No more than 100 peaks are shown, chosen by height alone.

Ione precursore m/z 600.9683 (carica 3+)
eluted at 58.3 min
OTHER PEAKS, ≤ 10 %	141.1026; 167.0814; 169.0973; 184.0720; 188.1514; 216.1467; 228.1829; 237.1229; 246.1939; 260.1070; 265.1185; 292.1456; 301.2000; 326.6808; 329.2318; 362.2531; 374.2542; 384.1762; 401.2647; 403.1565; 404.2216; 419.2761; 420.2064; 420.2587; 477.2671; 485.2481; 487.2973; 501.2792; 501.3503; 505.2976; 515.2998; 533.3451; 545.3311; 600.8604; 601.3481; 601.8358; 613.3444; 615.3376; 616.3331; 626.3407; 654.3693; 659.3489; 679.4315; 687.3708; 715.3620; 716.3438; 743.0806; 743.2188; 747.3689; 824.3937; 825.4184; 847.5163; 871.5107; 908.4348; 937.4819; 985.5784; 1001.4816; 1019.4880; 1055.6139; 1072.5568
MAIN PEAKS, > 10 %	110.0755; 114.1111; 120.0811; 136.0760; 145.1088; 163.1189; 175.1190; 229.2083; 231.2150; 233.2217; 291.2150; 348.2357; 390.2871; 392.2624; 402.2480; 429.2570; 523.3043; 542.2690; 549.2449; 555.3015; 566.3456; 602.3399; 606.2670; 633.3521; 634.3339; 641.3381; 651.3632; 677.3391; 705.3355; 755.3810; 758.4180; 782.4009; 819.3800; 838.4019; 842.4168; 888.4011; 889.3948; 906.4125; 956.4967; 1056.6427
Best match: [iTRAQ4plex]-M[Oxidation]QEGVNSLMQMTK[iTRAQ4plex]
Confidence: 99%
Modified residues: an iTRAQ 4-plex tag on the N-terminus, oxidation on M1 and an iTRAQ 4-plex tag on K13
Explained intensity: 50%
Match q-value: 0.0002
Observed mass: 1799.883 Da
Stretches of unproven order: none
Fragment ions: y1 = 291.2150, y2 = 392.2624, b5 = 705.3355, b4 = 606.2670, b7-H2O = 888.4011, y3 = 523.3043, reporter ion = 114.1111, b7 = 906.4125, y4-NH3 = 634.3339, y5 = 782.4009, intact tag = 145.1088, b6 = 819.3800, y4 = 651.3632, b4-CH4SO = 542.2690, y4-H2O = 633.3521, a5 = 677.3391, b3 = 549.2449, b5-CH4SO = 641.3381, b7-CH4SO = 842.4168, y12++ = 755.3810, b3-CH4SO = 485.2481, b1 = 292.1456, internal MQ = 260.1070, b8-H2O = 1001.4816, b2 = 420.2064, y2-H2O = 374.2542, y3-H2O = 505.2976, b8 = 1019.4880

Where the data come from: organism=Neisseria gonorrhoeae. The study compares the whole-cell proteomes of three extended-spectrum cephalosporin-resistant Neisseria gonorrhoeae clinical isolates with the susceptible reference strain ATCC 49226 to explore resistance mechanisms. All four strains were labelled with iTRAQ 4plex, mixed, and fractionated by high-pH reversed-phase chromatography before low-pH nano-LC-MS/MS. Sample details: material: cells; medium: GC agar; time: 20 h growth; extract: whole-cell lysate, tryptic peptides; itraq channels: reference strain ATCC 49226 (114) and three cephalosporin-resistant clinical isolates (115, 116, 117). The sample was digested using trypsin. Instrument used: Q Exactive.